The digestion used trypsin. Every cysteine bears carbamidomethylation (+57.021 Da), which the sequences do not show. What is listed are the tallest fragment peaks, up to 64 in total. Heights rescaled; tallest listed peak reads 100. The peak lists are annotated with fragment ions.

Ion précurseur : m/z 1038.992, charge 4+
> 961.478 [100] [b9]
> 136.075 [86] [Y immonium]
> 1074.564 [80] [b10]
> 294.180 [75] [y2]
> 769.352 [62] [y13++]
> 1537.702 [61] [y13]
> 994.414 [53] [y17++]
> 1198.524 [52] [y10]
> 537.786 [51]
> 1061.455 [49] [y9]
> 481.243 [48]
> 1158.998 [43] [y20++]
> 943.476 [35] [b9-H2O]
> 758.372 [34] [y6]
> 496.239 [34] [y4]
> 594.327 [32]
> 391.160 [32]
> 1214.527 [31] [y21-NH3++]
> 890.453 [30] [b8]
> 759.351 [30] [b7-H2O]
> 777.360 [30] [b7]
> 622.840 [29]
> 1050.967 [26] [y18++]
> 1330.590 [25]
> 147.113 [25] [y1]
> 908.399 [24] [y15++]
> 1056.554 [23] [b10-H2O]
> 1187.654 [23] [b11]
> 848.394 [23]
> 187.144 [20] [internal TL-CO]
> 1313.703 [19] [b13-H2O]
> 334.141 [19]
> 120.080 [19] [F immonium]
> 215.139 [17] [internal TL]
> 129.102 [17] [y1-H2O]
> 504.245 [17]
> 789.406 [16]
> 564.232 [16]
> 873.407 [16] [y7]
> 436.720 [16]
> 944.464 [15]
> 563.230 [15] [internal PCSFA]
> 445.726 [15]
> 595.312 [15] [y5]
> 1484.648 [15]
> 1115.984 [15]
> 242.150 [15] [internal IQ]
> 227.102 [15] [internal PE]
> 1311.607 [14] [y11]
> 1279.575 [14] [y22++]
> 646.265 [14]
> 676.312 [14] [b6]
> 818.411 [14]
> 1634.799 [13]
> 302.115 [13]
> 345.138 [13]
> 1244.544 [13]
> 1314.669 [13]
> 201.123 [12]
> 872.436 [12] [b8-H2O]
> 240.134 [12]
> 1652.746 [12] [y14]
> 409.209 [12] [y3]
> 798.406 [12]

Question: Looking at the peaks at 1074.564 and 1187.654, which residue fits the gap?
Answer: That is a gap of 113.090, so it matches leucine or isoleucine (L/I) (residue mass 113.084).

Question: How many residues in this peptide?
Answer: A total of 37 residues.

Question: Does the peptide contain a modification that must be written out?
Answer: No, there is none to report.

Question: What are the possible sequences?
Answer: LPCSFATLALLGSYTIQSELGDYDPELHGMDYVSDFK
Estimated probability: 0.98